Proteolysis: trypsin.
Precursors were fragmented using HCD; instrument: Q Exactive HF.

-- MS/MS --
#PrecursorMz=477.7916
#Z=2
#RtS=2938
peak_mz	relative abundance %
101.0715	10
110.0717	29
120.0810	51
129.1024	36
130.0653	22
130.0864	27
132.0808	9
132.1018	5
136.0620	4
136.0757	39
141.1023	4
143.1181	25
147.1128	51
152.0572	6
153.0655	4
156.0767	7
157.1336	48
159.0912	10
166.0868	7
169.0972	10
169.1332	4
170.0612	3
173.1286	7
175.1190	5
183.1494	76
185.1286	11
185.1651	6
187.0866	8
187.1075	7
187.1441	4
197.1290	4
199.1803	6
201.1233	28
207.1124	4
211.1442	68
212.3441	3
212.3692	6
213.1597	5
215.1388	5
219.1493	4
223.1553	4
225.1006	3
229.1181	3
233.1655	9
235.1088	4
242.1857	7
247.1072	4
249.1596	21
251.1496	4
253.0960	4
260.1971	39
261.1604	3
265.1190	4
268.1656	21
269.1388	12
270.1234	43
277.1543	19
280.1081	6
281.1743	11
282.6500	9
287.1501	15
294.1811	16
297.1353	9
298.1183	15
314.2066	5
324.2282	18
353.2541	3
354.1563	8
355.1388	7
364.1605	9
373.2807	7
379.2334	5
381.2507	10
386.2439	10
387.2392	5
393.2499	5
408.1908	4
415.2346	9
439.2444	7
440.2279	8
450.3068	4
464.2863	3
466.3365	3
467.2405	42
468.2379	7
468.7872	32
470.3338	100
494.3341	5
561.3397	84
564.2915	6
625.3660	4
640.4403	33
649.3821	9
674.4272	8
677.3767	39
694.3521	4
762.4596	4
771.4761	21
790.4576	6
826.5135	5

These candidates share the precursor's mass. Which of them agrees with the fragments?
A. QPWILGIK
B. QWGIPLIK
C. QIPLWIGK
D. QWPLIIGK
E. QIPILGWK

B
Series b and y, matched ions: 3 for A, 6 for B, 2 for C, 3 for D and 2 for E.

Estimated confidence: 0.99
What each peak is: a1 at 101.07 | y1-18 at 129.10 | y1-17 at 130.09 | y1 at 147.11 | imm W at 159.09 | y2-18 at 242.19 | y2 at 260.20 | internal GIP at 268.17 | a2 at 287.15 | b2-18 at 297.14 | b2-17 at 298.12 | internal IPL at 324.23 | b3-18 at 354.16 | b3-17 at 355.14 | y3 at 373.28 | internal GIPL at 381.25 | b4-18 at 467.24 | precursor-18(2+) at 468.79 | y4 at 470.33 | b5-18 at 564.29 | y6 at 640.44 | b6-18 at 677.38 | b7-18 at 790.46 | y7 at 826.51